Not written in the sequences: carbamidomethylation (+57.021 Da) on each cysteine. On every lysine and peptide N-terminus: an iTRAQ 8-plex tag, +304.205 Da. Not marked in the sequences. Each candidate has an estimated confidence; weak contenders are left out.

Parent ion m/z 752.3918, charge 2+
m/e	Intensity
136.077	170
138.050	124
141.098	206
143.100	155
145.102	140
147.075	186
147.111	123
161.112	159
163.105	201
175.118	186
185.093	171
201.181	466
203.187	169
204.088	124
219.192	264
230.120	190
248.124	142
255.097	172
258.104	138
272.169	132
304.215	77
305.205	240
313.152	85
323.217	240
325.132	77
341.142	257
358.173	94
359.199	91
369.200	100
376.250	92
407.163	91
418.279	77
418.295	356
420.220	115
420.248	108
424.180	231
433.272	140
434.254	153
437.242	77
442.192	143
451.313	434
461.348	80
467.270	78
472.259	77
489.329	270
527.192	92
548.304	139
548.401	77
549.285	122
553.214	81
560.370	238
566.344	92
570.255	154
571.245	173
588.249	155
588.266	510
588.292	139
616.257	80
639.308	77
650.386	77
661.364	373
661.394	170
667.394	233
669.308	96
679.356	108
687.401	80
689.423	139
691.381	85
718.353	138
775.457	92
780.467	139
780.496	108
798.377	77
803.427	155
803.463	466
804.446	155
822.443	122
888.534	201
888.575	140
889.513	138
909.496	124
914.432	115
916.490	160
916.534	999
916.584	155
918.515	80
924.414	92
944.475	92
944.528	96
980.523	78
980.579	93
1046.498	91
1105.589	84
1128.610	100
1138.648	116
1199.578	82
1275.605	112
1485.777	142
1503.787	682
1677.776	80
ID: LAAEGGIPDQTQ [secure, 99%]
Modifications: only the fixed ones | Molecular formula: C57[13C]7H106N17[15N]O23 | Calculated monoisotopic mass: 1502.7883 Da | Mass error: -12.8 ppm | Intensity explained: 31% | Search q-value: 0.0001 | Taxon: Arachis hypogaea | Order not fixed by the main ion series: P8-D9
Assignments: 147.075 (y1), 248.124 (y2), 588.266 (y5), 418.295 (b1), 489.329 (b2), 560.370 (b3), 689.423 (b4), 803.463 (b6), 916.534 (b7), 1128.610 (b9), 358.173 (y3-H2O), 570.255 (y5-H2O), 571.245 (y5-NH3), 798.377 (y8-NH3), 461.348 (a2), 775.457 (a6), 1503.787 (parent), 341.142 (internal-PDQ), 442.192 (internal-PDQT)

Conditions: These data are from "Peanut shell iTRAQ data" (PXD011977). Sample organism: Arachis hypogaea. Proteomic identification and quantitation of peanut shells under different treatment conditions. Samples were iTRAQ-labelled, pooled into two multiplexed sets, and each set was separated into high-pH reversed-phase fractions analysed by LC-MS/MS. The sample: run type: fraction series; material: shell; extract: high-pH reversed-phase peptide fraction; itraq channels: mixed treatment conditions. Protein cleavage by trypsin. Instrument used: TripleTOF 5600.